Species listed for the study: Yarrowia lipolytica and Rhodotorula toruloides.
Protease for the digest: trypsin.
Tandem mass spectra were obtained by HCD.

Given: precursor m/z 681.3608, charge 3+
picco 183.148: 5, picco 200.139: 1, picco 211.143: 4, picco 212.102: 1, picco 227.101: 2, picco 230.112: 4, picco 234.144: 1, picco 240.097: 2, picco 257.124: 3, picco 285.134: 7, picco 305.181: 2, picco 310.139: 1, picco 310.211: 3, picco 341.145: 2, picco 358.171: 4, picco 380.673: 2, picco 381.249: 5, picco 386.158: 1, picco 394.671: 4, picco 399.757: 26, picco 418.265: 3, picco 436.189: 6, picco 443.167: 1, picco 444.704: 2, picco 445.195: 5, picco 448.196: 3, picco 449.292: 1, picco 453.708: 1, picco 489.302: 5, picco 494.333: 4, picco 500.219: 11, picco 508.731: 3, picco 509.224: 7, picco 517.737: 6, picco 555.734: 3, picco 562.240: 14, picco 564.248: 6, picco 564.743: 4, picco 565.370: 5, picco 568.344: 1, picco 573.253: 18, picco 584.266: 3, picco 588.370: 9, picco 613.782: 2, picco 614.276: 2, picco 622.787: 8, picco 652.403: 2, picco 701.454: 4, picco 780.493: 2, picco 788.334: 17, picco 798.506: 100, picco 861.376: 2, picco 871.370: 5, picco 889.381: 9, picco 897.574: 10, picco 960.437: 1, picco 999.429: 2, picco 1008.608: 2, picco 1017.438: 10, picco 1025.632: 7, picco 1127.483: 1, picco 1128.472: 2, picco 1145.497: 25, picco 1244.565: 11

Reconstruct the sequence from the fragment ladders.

The 3+ precursor at m/z 681.3608 corresponds to a neutral mass of 2041.061 Da.

From the C-terminus, the y series, with water plus one proton (19.018) as its origin:
y2 234.144: +215.126 = a gap that fits K + S (order open)
y3 305.181: +71.037 = A
y4 418.265: +113.084 = L/I
y5 489.302: +71.037 = A
y6 588.370: +99.068 = V
y7 701.454: +113.084 = L/I
y8 798.506: +97.052 = P
y9 897.574: +99.068 = V
y10 1025.632: +128.058 = Q
Between the last y ion and the whole peptide (MH+): 1016.44 = a gap, left open

Reading the b ions from the N-terminus, with a proton (1.007) as the start:
b2 285.134: +284.127 = a gap that fits F + H (order open)
b3 448.196: +163.062 = Y
b4 562.240: +114.044 = N
b6 788.334: +226.094 = a gap that fits E + P (order open)
b7 889.381: +101.047 = T
b8 1017.438: +128.057 = Q
b9 1145.497: +128.059 = Q
b10 1244.565: +99.068 = V

These singly charged ions give only part of the sequence: [284.127]YN[226.094]TQQVPLVALA[215.126]. Any L could be I.

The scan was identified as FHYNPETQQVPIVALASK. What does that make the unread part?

Gap 284.127 -> FH (284.127)
Gap 226.094 -> PE (226.095)
Gap 215.126 -> SK (215.127)
Total: 2041.063 Da calculated, 2041.061 Da from the precursor.

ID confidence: high
Peak assignments: internal PI-CO = 183.148 | internal PI = 211.143 | internal NP = 212.102 | internal PE = 227.101 | internal TQ = 230.112 | y2 = 234.144 | internal QQ = 257.124 | b2 = 285.134 | y3 = 305.181 | internal VPI = 310.211 | internal NPE = 341.145 | internal TQQ = 358.171 | internal PIVA = 381.249 | b6-NH3(2+) = 386.158 | b6(2+) = 394.671 | y8(2+) = 399.757 | y4 = 418.265 | b7-H2O(2+) = 436.189 | b7(2+) = 445.195 | b3 = 448.196 | y9(2+) = 449.292 | y5 = 489.302 | internal PIVAL = 494.333 | b8-H2O(2+) = 500.219 | b8(2+) = 509.224 | b4 = 562.240 | b9-H2O(2+) = 564.248 | b9-NH3(2+) = 564.743 | internal PIVALA = 565.370 | y11-H2O(2+) = 568.344 | b9(2+) = 573.253 | internal PETQQ = 584.266 | y6 = 588.370 | b10-H2O(2+) = 613.782 | b10-NH3(2+) = 614.276 | b10(2+) = 622.787 | y7 = 701.454 | y8-H2O = 780.493 | b6 = 788.334 | y8 = 798.506 | b7-H2O = 871.370 | b7 = 889.381 | y9 = 897.574 | b8-H2O = 999.429 | y10-NH3 = 1008.608 | b8 = 1017.438 | y10 = 1025.632 | b9-H2O = 1127.483 | b9-NH3 = 1128.472 | b9 = 1145.497 | b10 = 1244.565